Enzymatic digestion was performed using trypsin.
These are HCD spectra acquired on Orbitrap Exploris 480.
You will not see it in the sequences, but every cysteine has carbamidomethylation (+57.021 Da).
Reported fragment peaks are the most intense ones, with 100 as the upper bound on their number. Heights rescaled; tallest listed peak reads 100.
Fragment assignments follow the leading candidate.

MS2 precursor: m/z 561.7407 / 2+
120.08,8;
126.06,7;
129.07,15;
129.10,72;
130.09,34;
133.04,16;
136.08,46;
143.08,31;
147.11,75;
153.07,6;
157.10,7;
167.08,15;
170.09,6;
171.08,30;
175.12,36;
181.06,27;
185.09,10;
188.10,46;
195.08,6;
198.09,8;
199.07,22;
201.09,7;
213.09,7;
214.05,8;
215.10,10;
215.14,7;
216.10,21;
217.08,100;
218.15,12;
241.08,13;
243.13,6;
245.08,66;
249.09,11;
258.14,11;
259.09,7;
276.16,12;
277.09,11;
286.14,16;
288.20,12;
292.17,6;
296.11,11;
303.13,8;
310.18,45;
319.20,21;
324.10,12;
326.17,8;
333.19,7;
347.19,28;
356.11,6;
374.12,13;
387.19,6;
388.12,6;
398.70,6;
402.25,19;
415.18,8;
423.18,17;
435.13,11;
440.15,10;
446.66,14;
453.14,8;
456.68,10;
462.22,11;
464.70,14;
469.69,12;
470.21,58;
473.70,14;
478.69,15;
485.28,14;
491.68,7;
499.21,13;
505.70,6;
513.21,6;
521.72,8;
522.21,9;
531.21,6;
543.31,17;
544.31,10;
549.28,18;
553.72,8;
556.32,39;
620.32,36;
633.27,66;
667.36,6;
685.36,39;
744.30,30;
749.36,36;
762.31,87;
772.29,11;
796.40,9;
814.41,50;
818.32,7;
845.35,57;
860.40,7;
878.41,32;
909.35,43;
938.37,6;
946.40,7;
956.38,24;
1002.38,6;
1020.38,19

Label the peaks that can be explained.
{"175.12": "y1 +R", "288.20": "y2 +L", "402.25": "y3 +N", "549.28": "y4 +M[Oxidation]", "620.32": "y5 +A", "749.36": "y6 +E", "878.41": "y7 +E", "245.08": "b2 +DE", "374.12": "b3 +E", "485.28": "y4-CH4SO", "556.32": "y5-CH4SO", "685.36": "y6-CH4SO", "814.41": "y7-CH4SO", "860.40": "y7-H2O", "356.11": "b3-H2O", "217.08": "a2"}

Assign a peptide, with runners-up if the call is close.
DEEEAM[Oxidation]NLR (confident, 99%)
Another precursor seems to contribute: NTM[Oxidation]EYCYK (2+), giving y1 147.11, b2 216.10, y2 310.18, y3 470.21, y4 633.27, y5 762.31, y6 909.35